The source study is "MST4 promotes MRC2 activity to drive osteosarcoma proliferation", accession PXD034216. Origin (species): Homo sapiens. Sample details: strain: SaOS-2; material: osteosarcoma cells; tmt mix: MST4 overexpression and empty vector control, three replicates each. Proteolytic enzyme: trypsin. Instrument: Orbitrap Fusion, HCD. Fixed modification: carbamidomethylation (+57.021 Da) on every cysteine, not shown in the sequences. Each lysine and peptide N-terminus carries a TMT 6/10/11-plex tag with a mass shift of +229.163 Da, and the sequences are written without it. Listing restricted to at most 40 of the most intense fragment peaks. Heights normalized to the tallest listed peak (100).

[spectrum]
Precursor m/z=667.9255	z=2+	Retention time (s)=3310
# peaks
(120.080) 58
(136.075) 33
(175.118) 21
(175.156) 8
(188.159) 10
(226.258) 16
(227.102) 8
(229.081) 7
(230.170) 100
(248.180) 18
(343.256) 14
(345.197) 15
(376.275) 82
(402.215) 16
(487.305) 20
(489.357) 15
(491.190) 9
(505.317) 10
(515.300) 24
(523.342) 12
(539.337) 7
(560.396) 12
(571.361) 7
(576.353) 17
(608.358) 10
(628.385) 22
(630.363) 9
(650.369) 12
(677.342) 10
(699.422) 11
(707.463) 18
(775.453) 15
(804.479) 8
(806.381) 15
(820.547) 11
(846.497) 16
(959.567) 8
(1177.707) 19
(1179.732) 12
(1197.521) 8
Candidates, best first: {"DGIIFALK": "99%"}
Mods: only the fixed ones; Molecular formula: C58[13C]8H109N11[15N]2O15; Theoretical neutral mass: 1333.8375 Da; Matched intensity: 58%; Source protein: DNA annealing helicase and endonuclease ZRANB3 (ZRANB3, Q5FWF4); Taxon: Homo sapiens; Measured neutral mass: 1333.836 Da; Residues whose order the peaks leave open: none
Interpreted peaks: 376.275 = y1, 489.357 = y2, 560.396 = y3, 707.463 = y4, 820.547 = y5, 345.197 = b1, 402.215 = b2, 515.300 = b3, 628.385 = b4, 775.453 = b5, 846.497 = b6, 959.567 = b7, 487.305 = a3, 120.080 = imm F, 230.170 = intact tag